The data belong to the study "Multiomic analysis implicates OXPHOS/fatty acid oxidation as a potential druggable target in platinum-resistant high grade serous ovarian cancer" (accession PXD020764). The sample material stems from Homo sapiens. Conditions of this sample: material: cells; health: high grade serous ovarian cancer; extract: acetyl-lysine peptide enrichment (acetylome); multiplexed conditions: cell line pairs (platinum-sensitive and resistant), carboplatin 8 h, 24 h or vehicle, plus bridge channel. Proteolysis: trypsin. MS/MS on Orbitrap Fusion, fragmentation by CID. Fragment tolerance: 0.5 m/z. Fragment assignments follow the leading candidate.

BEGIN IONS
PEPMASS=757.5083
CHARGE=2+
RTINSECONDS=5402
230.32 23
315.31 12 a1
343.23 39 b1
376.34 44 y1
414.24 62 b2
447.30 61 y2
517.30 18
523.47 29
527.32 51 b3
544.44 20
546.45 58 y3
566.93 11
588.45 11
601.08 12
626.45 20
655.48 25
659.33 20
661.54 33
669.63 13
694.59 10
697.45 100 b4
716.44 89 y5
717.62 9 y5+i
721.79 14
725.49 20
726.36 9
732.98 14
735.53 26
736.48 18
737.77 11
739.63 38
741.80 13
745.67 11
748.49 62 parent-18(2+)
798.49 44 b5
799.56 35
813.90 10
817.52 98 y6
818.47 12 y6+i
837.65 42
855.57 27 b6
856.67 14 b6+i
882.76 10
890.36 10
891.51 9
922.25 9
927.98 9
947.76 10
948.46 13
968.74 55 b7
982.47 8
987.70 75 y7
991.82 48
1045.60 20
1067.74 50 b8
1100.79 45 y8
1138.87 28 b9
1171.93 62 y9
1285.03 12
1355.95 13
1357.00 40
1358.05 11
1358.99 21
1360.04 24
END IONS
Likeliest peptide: (tmt)-LALK(ac)TGIVAK(tmt) (high, 99%)
Modified residues: a TMT 6/10/11-plex tag on the N-terminus, acetylation on K4 and a TMT 6/10/11-plex tag on K10
Calculated monoisotopic mass: 1513.0009 Da
Precursor mass error: +0.8 ppm
Matched intensity: 59%
Bond coverage: 9 of 9
From protein: Telomerase RNA component interacting RNase (TRIR, Q9BQ61)
Neutral mass: 1513.002 Da